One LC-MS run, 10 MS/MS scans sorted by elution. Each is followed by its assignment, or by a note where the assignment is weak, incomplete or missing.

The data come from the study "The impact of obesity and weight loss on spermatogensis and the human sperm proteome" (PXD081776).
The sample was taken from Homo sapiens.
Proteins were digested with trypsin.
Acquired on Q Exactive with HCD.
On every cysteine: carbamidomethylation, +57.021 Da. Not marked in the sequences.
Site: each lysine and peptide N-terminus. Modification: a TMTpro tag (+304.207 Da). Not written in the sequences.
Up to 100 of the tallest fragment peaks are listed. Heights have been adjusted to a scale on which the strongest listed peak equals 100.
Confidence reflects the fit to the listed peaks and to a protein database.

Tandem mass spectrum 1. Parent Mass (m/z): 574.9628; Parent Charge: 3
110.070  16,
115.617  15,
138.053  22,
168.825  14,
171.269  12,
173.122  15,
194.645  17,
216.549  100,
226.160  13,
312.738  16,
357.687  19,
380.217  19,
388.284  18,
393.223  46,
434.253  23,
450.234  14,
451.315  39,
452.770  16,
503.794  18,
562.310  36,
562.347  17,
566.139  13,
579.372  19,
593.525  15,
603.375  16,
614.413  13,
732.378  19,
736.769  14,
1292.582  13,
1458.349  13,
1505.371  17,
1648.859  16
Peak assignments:
m/z 451.315: y1
m/z 226.160: y1^2
m/z 579.372: y2
m/z 434.253: b1
m/z 562.310: b2
m/z 562.347: y2-NH3
m/z 732.378: b4-H3PO4
Plausible peptides:
1. EQTS[+79.9663]VSGAQK | 45%
2. EQTSVS[+79.9663]GAQK | 30%
3. EQT[+79.9663]SVSGAQK | 25%
Positional isomers that this scan does not fully resolve.

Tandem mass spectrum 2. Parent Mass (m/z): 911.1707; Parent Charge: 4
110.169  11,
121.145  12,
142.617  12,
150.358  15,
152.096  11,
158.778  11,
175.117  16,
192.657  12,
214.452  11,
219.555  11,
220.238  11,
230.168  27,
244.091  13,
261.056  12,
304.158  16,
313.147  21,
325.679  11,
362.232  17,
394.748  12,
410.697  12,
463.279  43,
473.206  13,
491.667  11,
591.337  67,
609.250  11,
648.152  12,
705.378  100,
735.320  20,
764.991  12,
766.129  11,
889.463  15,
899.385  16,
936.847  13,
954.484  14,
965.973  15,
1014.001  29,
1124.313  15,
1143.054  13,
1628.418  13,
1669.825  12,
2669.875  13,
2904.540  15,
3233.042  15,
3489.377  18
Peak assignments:
m/z 175.117: y1
m/z 304.158: y2
m/z 735.320: y6
m/z 362.232: b1
m/z 463.279: b2
m/z 591.337: b3
m/z 705.378: b4
m/z 889.463: b6
m/z 1014.001: y16-NH3^2
m/z 244.091: QD internal
m/z 313.147: PSQ internal
Plausible peptides:
1. GTQNPSQDQGNS[+79.9663]PSGKGISSQYSNTEER | 30%
2. GTQNPSQDQGNSPSGKGISS[+79.9663]QYSNTEER | 20%
3. GTQNPSQDQGNSPSGKGIS[+79.9663]SQYSNTEER | 20%
4. GTQNPSQDQGNSPS[+79.9663]GKGISSQYSNTEER | 10%
5. none of these | 20%
Positional isomers that this scan does not fully resolve.

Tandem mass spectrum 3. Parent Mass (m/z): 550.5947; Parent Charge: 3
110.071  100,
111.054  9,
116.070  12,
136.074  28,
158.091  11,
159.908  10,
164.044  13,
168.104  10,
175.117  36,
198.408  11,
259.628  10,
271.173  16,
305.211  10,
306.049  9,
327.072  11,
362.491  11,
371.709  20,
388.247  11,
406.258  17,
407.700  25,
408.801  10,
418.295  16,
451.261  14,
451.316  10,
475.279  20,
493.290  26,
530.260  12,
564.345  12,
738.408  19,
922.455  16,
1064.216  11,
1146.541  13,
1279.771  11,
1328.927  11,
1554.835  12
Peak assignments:
m/z 175.117: y1
m/z 451.261: y3
m/z 564.345: y4
m/z 738.408: y6
m/z 406.258: b1
m/z 493.290: b2
m/z 158.091: y1-NH3
m/z 271.173: y2-NH3
m/z 922.455: y8-H3PO4
m/z 530.260: y9-H3PO4^2
m/z 1146.541: y10-H3PO4
m/z 475.279: b2-H2O
m/z 407.700: b5-H3PO4^2
m/z 110.071: immonium H
m/z 136.074: immonium Y
m/z 305.211: intact tag
Plausible peptides:
1. TSHS[+79.9663]DSSIYLR | 99%
Calculated monoisotopic mass: 1648.7783 Da
Mass error: -9.7 ppm
Order taken from the database: H3-D5, Y9-L10

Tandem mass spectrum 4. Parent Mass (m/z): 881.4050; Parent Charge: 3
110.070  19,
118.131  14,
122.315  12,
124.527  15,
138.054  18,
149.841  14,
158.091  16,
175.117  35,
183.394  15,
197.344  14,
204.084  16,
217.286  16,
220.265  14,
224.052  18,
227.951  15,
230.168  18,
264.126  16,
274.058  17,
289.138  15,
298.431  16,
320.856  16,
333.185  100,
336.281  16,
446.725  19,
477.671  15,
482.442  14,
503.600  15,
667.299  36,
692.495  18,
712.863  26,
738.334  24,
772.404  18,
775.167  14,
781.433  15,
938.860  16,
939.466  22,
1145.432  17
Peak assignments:
m/z 175.117: y1
m/z 333.185: y3
m/z 712.863: y11^2
m/z 667.299: b3
m/z 738.334: b4
m/z 158.091: y1-NH3
m/z 939.466: y16-H3PO4^2
Plausible peptides:
1. SCDAS[+79.9663]LAELGDDKSGDASR | 85%
2. none of these | 15%
Calculated monoisotopic mass: 2641.2188 Da
Mass error: -9.7 ppm
Order taken from the database: S1-D3, S5-E8, L9-D16, A17-S18

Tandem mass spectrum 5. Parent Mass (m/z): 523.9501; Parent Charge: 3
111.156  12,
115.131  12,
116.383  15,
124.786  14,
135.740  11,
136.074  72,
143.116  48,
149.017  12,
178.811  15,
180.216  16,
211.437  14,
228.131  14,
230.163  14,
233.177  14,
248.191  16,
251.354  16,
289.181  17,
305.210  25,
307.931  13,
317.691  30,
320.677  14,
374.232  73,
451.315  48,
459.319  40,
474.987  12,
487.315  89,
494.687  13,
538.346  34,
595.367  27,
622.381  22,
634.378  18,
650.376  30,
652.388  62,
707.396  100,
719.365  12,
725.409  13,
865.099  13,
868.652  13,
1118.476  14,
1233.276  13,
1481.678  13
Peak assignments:
m/z 451.315: y1
m/z 538.346: y2
m/z 595.367: y3
m/z 652.388: y4
m/z 289.181: y3-H2O^2
m/z 634.378: y4-H2O
m/z 317.691: y4-H2O^2
m/z 374.232: y5-H2O^2
m/z 487.315: b2-H3PO4
m/z 650.376: b3-H3PO4
m/z 707.396: b4-H3PO4
m/z 136.074: immonium Y
Plausible peptides:
1. S[+79.9663]LYGLGGSK | 99%
Calculated monoisotopic mass: 1568.8461 Da
Mass error: -11.2 ppm
Order taken from the database: S1-L5

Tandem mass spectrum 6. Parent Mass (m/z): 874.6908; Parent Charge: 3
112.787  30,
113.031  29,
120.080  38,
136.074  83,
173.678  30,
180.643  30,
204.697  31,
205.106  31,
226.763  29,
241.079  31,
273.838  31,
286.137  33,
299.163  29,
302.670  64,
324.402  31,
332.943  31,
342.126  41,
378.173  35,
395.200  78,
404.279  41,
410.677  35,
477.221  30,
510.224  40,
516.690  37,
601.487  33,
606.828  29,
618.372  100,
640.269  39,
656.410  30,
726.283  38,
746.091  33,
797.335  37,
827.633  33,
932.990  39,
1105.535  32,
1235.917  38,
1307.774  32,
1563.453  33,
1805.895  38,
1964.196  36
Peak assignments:
m/z 395.200: y3
m/z 510.224: y4
m/z 404.279: b1
m/z 618.372: b3
m/z 378.173: y3-NH3
m/z 120.080: immonium F
m/z 136.074: immonium Y
Plausible peptides:
1. VVDY[+79.9663]SQFQESDDADEDYGR | 45%
2. VVDYS[+79.9663]QFQESDDADEDYGR | 15%
3. none of these | 40%
Positional isomers that this scan does not fully resolve.

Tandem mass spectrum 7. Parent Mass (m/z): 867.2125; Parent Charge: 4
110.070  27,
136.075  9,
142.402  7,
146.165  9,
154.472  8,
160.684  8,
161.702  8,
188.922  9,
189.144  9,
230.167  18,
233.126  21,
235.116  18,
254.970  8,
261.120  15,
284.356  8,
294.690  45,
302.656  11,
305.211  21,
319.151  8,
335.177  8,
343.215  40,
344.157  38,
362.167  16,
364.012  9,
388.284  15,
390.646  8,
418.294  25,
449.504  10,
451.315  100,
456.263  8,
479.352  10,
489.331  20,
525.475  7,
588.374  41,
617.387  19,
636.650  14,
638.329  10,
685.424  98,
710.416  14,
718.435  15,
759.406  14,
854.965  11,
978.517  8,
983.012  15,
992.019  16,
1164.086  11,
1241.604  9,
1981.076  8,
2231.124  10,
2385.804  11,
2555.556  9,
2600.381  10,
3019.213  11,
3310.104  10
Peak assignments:
m/z 451.315: y1
m/z 588.374: y2
m/z 294.690: y2^2
m/z 685.424: y3
m/z 343.215: y3^2
m/z 418.294: b1
m/z 489.331: b2
m/z 617.387: b3
m/z 718.435: b4
m/z 759.406: b8^2
m/z 710.416: b8-H3PO4^2
m/z 992.019: b13-H3PO4^2
m/z 233.126: PY-CO internal
m/z 235.116: PH internal
m/z 261.120: PY internal
m/z 344.157: PYT-H2O internal
m/z 362.167: PYT internal
m/z 110.070: immonium H
m/z 136.075: immonium Y
m/z 305.211: intact tag
Plausible peptides:
1. LAQTAS[+79.9663]KECQTSSPYTIILPHK | 85%
2. none of these | 15%
Calculated monoisotopic mass: 3464.8560 Da
Mass error: -10.1 ppm
Order taken from the database: A5-E8, C9-L19

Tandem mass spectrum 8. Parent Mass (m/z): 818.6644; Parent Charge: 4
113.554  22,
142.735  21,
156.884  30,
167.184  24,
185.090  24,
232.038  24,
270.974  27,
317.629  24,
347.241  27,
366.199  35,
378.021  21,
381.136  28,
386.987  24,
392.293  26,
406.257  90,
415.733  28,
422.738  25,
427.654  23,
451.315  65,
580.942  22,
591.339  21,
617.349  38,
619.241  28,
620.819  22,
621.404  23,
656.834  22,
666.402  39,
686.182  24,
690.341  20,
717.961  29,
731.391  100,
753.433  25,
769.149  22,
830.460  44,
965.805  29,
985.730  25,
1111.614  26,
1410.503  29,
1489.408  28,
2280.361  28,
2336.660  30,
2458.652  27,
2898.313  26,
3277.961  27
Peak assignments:
m/z 451.315: y1
m/z 666.402: y3
m/z 753.433: y4
m/z 1111.614: y8
m/z 406.257: b1
m/z 617.349: b3
m/z 731.391: b4
m/z 830.460: b5
Plausible peptides:
1. TPNNVVST[+79.9663]PAPSPDASQLASSLSSQK | 40%
2. TPNNVVS[+79.9663]TPAPSPDASQLASSLSSQK | 35%
3. TPNNVVSTPAPS[+79.9663]PDASQLASSLSSQK | 10%
4. none of these | 15%
Positional isomers that this scan does not fully resolve.

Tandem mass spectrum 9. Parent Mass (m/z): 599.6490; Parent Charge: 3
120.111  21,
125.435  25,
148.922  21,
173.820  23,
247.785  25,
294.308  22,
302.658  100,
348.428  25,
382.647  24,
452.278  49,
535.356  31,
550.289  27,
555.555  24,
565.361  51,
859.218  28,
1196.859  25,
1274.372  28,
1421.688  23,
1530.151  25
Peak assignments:
m/z 452.278: b1
m/z 565.361: b2
Plausible peptides:
1. FLPQLS[+79.9663]M[+15.9949]EK | 90%
Calculated monoisotopic mass: 1795.9441 Da
Mass error: -10.5 ppm
Order taken from the database: P3-K9

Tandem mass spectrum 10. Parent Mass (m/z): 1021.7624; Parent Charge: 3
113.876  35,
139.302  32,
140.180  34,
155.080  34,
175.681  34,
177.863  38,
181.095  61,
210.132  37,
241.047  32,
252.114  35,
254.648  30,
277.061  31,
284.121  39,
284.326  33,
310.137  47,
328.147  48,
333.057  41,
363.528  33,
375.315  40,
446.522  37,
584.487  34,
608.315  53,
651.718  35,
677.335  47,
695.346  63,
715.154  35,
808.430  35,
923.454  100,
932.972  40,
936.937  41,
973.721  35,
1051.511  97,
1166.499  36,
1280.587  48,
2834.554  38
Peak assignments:
m/z 608.315: b3
m/z 695.346: b4
m/z 808.430: b5
m/z 923.454: b6
m/z 1051.511: b7
m/z 677.335: b4-H2O
m/z 284.121: PGE internal
m/z 310.137: PTE-H2O internal
m/z 328.147: PTE internal
Plausible peptides:
1. DSTSLDQLPTEMPGEDDALS[+79.9663]EWNE | 50%
2. DSTSLDQLPT[+79.9663]EMPGEDDALSEWNE | 10%
3. none of these | 40%
Positional isomers that this scan does not fully resolve.